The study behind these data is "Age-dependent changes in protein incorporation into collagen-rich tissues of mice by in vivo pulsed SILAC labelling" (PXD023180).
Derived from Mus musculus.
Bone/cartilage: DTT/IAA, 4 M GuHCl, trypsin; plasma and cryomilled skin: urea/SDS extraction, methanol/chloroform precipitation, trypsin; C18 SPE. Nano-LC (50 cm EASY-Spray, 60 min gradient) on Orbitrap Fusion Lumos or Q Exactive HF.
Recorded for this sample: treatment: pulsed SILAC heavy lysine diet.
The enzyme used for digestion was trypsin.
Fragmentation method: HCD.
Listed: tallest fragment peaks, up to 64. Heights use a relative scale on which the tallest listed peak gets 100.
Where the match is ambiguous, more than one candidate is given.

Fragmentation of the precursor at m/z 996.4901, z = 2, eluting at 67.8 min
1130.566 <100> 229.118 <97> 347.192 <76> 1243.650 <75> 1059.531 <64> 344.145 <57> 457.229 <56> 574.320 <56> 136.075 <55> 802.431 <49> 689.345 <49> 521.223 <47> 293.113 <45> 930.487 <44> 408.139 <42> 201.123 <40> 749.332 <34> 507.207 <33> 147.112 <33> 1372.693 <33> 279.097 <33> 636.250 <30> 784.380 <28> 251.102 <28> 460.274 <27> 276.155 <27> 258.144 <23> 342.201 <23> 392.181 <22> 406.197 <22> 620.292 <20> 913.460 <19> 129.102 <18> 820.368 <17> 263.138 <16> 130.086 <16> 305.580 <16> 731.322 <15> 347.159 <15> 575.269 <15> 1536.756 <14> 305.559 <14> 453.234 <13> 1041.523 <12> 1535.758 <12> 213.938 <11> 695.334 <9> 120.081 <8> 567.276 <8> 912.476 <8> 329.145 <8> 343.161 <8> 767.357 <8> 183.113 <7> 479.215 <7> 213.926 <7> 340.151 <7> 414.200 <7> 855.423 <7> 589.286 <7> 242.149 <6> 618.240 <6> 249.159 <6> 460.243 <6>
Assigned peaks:
129.102  y(1)-H2O
130.086  y(1)-NH3
136.075  immonium Y
147.112  y(1)
201.123  a(2)
229.118  b(2)
242.149  internal QL
251.102  internal DY-CO
258.144  y(2)-H2O
276.155  y(2)
279.097  internal DY
293.113  internal YE
329.145  internal AEQ
342.201  b(3)
343.161  internal LDN
344.145  internal DLD
347.192  y(3)
392.181  internal LDY
406.197  internal YEL
408.139  internal DYE
414.200  internal DNIA
457.229  b(4)
460.274  y(4)
507.207  internal DLDY
521.223  internal LDYE
574.320  y(5)
620.292  b(5)
689.345  y(6)
731.322  b(6)-H2O
749.332  b(6)
802.431  y(7)
912.476  y(8)-H2O
913.460  y(8)-NH3
930.487  y(8)
1041.523  y(9)-H2O
1059.531  y(9)
1130.566  y(10)
1243.650  y(11)
1372.693  y(12)
1535.758  y(13)
1536.756  y(13) 13C
Top candidate: LDLDYELAEQLDNIAEK
Posterior probability: 0.99
Next best: none
Mass error: -3.9 ppm
Cleavages seen: 15 of 16
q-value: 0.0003
Source protein: Collagen alpha-3(VI) chain (Col6a3, E9PWQ3)
Measured neutral mass: 1990.966 Da
Residues the ladder does not order: L1-D2